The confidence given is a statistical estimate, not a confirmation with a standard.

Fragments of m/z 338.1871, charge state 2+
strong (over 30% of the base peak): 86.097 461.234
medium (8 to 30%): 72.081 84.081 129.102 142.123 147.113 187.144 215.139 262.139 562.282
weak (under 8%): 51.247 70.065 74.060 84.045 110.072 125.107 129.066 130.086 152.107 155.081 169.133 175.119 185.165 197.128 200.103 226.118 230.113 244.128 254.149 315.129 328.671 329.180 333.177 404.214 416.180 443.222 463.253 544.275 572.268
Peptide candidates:
* LTGAADK (confidence 99%)
Mods: none
Cleavages seen: 6 of 6
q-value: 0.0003
Neutral mass: 674.360 Da
Fragment annotation: 147.113 [y1], 262.139 [y2], 333.177 [y3], 404.214 [y4], 461.234 [y5], 562.282 [y6], 215.139 [b2], 129.102 [y1-H2O], 130.086 [y1-NH3], 244.128 [y2-H2O], 443.222 [y5-H2O], 544.275 [y6-H2O], 197.128 [b2-H2O], 254.149 [b3-H2O], 187.144 [a2], 329.180 [parent-H2O^2+], 129.066 [int(GA)], 200.103 [int(GAA)], 230.113 [int(TGA)], 315.129 [int(GAAD)], 74.060 [imm T], 84.081 [imm K-NH3], 86.097 [imm L/I]

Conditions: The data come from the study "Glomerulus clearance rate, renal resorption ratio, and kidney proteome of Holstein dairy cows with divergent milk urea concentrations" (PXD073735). The specimen is from Bos taurus. Sample conditions: strain: German Holstein; material: kidney cortex and medulla; medium: total mixed ration, 15% crude protein. Proteins were cut into peptides with trypsin. Analysis was carried out on Q Exactive HF.